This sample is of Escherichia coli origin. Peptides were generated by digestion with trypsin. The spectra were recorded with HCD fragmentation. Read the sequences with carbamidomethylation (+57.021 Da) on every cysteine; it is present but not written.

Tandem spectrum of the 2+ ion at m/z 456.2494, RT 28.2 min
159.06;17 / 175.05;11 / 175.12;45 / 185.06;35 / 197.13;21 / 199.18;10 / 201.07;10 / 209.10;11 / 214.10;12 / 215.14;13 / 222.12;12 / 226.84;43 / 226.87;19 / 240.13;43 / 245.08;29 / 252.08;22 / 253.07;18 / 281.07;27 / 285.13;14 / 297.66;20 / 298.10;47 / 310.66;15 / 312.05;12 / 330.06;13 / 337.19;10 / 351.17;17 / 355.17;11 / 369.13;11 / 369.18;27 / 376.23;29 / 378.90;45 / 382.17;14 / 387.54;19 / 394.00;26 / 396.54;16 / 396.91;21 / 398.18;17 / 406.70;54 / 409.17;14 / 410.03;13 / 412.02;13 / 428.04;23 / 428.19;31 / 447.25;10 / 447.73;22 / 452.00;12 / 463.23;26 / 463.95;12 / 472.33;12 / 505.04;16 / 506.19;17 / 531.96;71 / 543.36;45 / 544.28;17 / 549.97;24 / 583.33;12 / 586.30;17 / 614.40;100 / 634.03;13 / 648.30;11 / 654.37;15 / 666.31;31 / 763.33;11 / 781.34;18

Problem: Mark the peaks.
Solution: 175.12 (y1 +R), 472.33 (y4 +IIA), 543.36 (y5 +A), 614.40 (y6 +A), 376.23 (y7++ +H), 298.10 (b2 +CH), 369.13 (b3 +A), 447.25 (precursor-H2O++), 447.73 (precursor-NH3++)

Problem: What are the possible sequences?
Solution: CHAAIIAR
Estimated confidence: 99%

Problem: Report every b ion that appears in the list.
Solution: b2 and b3.

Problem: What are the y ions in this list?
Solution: y1, y4, y5, y6 and y7.